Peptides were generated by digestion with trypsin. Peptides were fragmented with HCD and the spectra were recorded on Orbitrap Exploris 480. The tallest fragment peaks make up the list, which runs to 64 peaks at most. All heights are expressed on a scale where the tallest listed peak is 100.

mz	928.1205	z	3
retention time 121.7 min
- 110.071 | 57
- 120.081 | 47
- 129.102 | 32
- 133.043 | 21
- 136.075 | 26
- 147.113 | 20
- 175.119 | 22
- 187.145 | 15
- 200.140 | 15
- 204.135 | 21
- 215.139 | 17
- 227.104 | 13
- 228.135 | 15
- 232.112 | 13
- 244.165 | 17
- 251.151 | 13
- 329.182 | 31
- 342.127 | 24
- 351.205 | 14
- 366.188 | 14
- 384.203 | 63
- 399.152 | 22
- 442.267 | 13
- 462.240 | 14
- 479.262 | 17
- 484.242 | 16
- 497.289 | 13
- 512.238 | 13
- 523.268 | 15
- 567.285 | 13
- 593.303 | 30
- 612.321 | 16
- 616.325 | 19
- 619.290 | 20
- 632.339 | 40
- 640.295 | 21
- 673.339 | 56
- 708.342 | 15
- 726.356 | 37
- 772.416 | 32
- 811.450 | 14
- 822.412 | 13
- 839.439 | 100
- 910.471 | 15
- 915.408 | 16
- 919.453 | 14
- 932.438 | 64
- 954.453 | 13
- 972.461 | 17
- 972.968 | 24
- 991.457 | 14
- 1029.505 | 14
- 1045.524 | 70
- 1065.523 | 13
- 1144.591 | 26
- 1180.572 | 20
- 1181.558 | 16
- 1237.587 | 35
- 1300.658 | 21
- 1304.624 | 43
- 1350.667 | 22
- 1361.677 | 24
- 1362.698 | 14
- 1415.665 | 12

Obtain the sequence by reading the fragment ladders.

For the precursor at m/z 928.1205 in charge state 3+, the neutral mass is 2781.340 Da.

y ladder as read from the C-terminus, with water plus a proton (19.018) as the base:
y1 147.113: +128.095 = K
y2 204.135: +57.022 = G
y3 351.205: +147.070 = F
y4 479.262: +128.057 = Q
y5 616.325: +137.063 = H
y6 673.339: +57.014 = G
y7 772.416: +99.077 = V
y8 932.438: +160.022 = C(+57.02)
y9 1045.524: +113.086 = L/I
y10 1144.591: +99.067 = V
y11 1304.624: +160.033 = C(+57.02)
From: last y ion; to: whole peptide (MH+); difference: 1477.72 = a stretch of undetermined residues

b series (read from the N-terminus; start 1.007, a proton):
b 384.203: +383.196 = a stretch of undetermined residues
b 497.289: +113.086 = L/I
b 612.321: +115.032 = D
b 726.356: +114.035 = N
b 839.439: +113.083 = L/I
b 1065.523: +226.084 = possibly E + P
b 1237.587: +172.064 = possibly D + G
b 1350.667: +113.080 = L/I

From b 1350.667, y 1304.624 and the neutral mass: 128.06 = Q

Putting the steps together: [383.196 Da]LDNL[226.084 Da][172.064 Da]LQC[+57.0215]VLC[+57.0215]VGHQFGK. This is not a full sequence. Each L may be isoleucine.

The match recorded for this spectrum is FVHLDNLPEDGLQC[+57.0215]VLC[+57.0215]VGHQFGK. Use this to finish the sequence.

383.196: FVH, 383.196 by calculation
226.084: PE, 226.095 by calculation
172.064: DG, 172.048 by calculation
Calculated mass 2781.337 Da; observed 2781.340 Da.

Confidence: 99%
Annotated peaks:
y1+ +K: 147.113
y2+ +G: 204.135
y3+ +F: 351.205
y4+ +Q: 479.262
y5+ +H: 616.325
y6+ +G: 673.339
y7+ +V: 772.416
y8+ +C[+57.0215]: 932.438
y9+ +L: 1045.524
y9++: 523.268
y10+ +V: 1144.591
y11+ +C[+57.0215]: 1304.624
y17++: 972.461
b3+ +FVH: 384.203
b4+ +L: 497.289
b5+ +D: 612.321
b6+ +N: 726.356
b7+ +L: 839.439
b9+ +PE: 1065.523
b10+ +D: 1180.572
b11+ +G: 1237.587
b11++: 619.290
b12+ +L: 1350.667
y1-H2O+: 129.102
y4-NH3+: 462.240
y8-NH3+: 915.408
y12-NH3+: 1415.665
b3-H2O+: 366.188
b6-H2O+: 708.342
b7-NH3+: 822.412
b8-NH3+: 919.453
a7+: 811.450
int. NL-CO: 200.140
int. PE: 227.104
int. NL: 228.135
int. HL: 251.151
int. PEDG: 399.152
int. PEDGL: 512.238
int. PEDGLQ: 640.295
imm H: 110.071
imm F: 120.081
imm C(cam): 133.043
y17++ M+1: 972.968